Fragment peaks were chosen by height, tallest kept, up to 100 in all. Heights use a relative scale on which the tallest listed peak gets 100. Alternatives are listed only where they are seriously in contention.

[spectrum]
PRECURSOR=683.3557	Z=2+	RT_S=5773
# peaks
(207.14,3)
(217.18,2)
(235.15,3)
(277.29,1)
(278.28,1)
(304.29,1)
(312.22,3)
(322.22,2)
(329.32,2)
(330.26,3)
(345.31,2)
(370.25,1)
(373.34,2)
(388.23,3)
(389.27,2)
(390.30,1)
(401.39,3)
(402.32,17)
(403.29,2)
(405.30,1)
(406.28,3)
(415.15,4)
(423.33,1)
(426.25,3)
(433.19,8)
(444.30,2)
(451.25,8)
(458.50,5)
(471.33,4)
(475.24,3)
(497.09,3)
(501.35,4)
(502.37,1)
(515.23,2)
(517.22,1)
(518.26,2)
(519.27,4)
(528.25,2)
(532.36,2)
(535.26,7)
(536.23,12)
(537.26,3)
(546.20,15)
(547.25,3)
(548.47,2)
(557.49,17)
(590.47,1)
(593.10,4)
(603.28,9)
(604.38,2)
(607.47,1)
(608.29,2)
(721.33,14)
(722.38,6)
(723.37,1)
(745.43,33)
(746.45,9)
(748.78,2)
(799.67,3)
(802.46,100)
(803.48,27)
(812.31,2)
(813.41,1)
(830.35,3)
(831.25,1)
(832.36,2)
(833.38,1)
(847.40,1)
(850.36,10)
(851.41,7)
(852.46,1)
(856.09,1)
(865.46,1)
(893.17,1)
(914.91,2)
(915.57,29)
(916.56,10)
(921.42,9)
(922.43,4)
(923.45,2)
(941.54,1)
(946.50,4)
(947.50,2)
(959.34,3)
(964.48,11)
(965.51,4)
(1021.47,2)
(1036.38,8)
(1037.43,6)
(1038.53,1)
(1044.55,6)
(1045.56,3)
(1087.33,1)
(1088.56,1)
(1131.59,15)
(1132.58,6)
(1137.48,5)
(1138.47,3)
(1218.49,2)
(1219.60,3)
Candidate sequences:
- YASEIGPFVGPTK: firm
Chemical formula: C64H96N14O19; Calculated monoisotopic mass: 1364.6976 Da; Matched intensity: 64%; Order not fixed by the main ion series: Y1-A2, P7-F8, G10-T12
Peak annotations: 402.32 (y4) | 501.35 (y5) | 745.43 (y7) | 802.46 (y8) | 915.57 (y9) | 1044.55 (y10) | 1131.59 (y11) | 235.15 (b2) | 451.25 (b4) | 964.48 (b9) | 1219.60 (b12) | 557.49 (y11-H2O 2+) | 433.19 (b4-H2O) | 546.20 (b5-H2O) | 603.28 (b6-H2O) | 946.50 (b9-H2O) | 207.14 (a2) | 536.23 (a5) | 403.29 (y4 iso1) | 502.37 (y5 iso1) | 604.38 (b6-H2O iso1) | 746.45 (y7 iso1) | 803.48 (y8 iso1) | 916.56 (y9 iso1) | 947.50 (b9-H2O iso1) | 965.51 (b9 iso1) | 1045.56 (y10 iso1) | 1132.58 (y11 iso1)

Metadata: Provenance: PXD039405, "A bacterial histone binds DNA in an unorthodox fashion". Enzyme: trypsin. Spectra were acquired by CID fragmentation. Fragment m/z values are accurate only to about 0.5.